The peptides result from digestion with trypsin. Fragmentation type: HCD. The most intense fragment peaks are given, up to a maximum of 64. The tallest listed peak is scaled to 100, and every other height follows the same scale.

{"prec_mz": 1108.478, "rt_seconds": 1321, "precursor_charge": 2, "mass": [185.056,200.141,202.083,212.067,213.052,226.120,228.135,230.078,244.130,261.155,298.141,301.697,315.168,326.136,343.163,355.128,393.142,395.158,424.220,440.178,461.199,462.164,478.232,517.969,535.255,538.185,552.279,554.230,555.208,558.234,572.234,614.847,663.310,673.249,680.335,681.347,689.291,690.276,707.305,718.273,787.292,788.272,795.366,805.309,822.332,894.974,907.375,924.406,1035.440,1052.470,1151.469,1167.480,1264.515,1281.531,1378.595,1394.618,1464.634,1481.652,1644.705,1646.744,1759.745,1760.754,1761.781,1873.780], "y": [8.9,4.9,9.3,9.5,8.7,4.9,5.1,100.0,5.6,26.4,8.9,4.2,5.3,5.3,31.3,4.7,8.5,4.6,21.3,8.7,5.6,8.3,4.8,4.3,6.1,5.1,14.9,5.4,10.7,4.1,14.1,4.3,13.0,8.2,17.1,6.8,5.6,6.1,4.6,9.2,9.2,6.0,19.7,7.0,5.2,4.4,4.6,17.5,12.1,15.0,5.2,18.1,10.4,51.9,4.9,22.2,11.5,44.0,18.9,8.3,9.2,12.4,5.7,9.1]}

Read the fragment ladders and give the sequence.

The precursor ion at m/z 1108.478 carries charge 2+, so its neutral mass is 2214.941 Da.

The y series is read from the C-terminus and starts from water plus a proton (19.018):
y2 261.155: +242.137 = a gap that may be E + L/I, or K + N (this step gives no order)
y3 424.220: +163.065 = Y
y4 552.279: +128.059 = Q
y5 680.335: +128.056 = Q
y6 795.366: +115.031 = D
y7 924.406: +129.040 = E
y8 1052.470: +128.064 = Q
y9 1167.480: +115.010 = D
y10 1281.531: +114.051 = N
y11 1394.618: +113.087 = L/I
y12 1481.652: +87.034 = S
y13 1644.705: +163.053 = Y
y14 1759.745: +115.040 = D
y15 1873.780: +114.035 = N
Subtract the last y ion from the whole peptide (MH+): 342.17 = a gap that may be R + W (this step gives no order)

b series, N-terminal residue first, counted from a proton (1.007):
b2 230.078: +229.071 = a gap that may be D + N (this step gives no order)
b3 343.163: +113.085 = L/I
b5 572.234: +229.071 = a gap that may be D + N (this step gives no order)
b7 822.332: +250.098 = a gap that may be S + Y (this step gives no order)

From these steps alone: [229.071]LNDYSLNDQEDQQY[242.137]. L stands for leucine or isoleucine, which have the same mass.

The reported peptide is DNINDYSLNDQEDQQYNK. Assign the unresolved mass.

229.071: DN, 229.070 by calculation
242.137: NK, 242.138 by calculation
Its calculated mass is 2214.930 Da, and the precursor gives 2214.941.

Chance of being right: 99%
What each peak is: 261.155 is y2 | 424.220 is y3 | 552.279 is y4 | 680.335 is y5 | 795.366 is y6 | 924.406 is y7 | 1052.470 is y8 | 1167.480 is y9 | 1281.531 is y10 | 1394.618 is y11 | 1481.652 is y12 | 1644.705 is y13 | 1759.745 is y14 | 1873.780 is y15 | 230.078 is b2 | 343.163 is b3 | 572.234 is b5 | 822.332 is b7 | 244.130 is y2-17 | 535.255 is y4-17 | 663.310 is y5-17 | 907.375 is y7-17 | 1035.440 is y8-17 | 1264.515 is y10-17 | 689.291 is y11-17^2+ | 1464.634 is y12-17 | 212.067 is b2-18 | 213.052 is b2-17 | 326.136 is b3-17 | 440.178 is b4-17 | 554.230 is b5-18 | 555.208 is b5-17 | 718.273 is b6-17 | 805.309 is b7-17 | 202.083 is a2 | 315.168 is a3 | 200.141 is int NI-28 | 228.135 is int NI | 393.142 is int NDY | 478.232 is int YSLN | 1760.754 is y14 isotope